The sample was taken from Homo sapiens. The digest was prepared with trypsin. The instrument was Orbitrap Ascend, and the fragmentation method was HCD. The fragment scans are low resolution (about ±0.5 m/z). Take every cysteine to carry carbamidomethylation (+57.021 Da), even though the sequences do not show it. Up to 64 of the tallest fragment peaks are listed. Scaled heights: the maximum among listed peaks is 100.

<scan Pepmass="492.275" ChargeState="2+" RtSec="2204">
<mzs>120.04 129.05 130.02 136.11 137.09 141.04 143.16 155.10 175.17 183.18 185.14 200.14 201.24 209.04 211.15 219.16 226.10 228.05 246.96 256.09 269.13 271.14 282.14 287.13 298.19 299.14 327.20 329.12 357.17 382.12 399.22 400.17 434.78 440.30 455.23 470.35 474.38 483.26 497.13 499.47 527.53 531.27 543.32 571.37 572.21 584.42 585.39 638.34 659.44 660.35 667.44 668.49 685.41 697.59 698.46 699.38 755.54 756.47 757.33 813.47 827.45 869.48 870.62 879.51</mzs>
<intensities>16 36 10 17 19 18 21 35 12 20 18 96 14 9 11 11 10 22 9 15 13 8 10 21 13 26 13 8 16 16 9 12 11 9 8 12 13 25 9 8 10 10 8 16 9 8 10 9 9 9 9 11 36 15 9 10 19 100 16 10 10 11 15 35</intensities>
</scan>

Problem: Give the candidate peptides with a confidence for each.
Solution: NIANTLMAK[Label:13C(6)15N(2)] - high, 99%

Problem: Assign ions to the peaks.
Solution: 137.09 -> y_1-H2O | 155.10 -> y_1 | 200.14 -> a_2 | 211.15 -> b_2-NH3 | 226.10 -> y_2 | 228.05 -> b_2 | 271.14 -> a_3 | 282.14 -> b_3-NH3 | 299.14 -> b_3 | 357.17 -> y_3 | 470.35 -> y_4 | 483.26 -> prec-H2O++ | 497.13 -> b_5-NH3 | 571.37 -> y_5 | 685.41 -> y_6 | 756.47 -> y_7 | 757.33 -> y_7 isotope | 869.48 -> y_8

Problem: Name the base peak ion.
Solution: The signal at m/z 756.47 corresponds to y_7, namely the last 7 residues (ANTLMAK), charge 1+.

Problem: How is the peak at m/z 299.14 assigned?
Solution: m/z: 299.14 | Ion: b_3 | Description: the first 3 residues (NIA), charge 1+

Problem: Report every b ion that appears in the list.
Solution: b2 and b3.

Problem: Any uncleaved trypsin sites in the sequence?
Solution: No.